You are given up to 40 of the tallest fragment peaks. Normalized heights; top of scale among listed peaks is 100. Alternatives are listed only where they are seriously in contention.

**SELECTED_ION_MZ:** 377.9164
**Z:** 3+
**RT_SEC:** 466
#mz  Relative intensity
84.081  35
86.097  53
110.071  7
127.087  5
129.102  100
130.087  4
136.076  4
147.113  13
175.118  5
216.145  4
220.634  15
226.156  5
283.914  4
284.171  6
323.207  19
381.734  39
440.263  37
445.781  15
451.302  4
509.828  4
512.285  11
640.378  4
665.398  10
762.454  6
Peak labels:
175.12: y1
440.26: y4
220.63: y4 2+
762.45: y7
381.73: y7 2+
445.78: y8 2+
509.83: y9 2+
226.16: int. KP
323.21: int. KPP
451.30: int. KKPP
84.08: imm(K-NH3)
86.10: imm(L/I)
Peptide call: IKKPPKPAPR, 99%
Share of listed intensity explained: 58%
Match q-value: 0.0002
Organism: Nasonia vitripennis
Precursor neutral mass: 1130.727 Da

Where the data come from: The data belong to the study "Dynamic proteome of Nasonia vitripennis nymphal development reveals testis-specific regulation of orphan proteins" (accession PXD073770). Source species: Nasonia vitripennis. Tissues crushed in liquid nitrogen, lysed in PBS with 0.1% SDS and protease inhibitors; 15 µg short-run SDS-PAGE, single band in-gel reduced, alkylated, trypsin-digested; label-free nanoLC-MS/MS on Q Exactive HF. Proteins were subjected to digestion with trypsin. Which instrument? Q Exactive HF.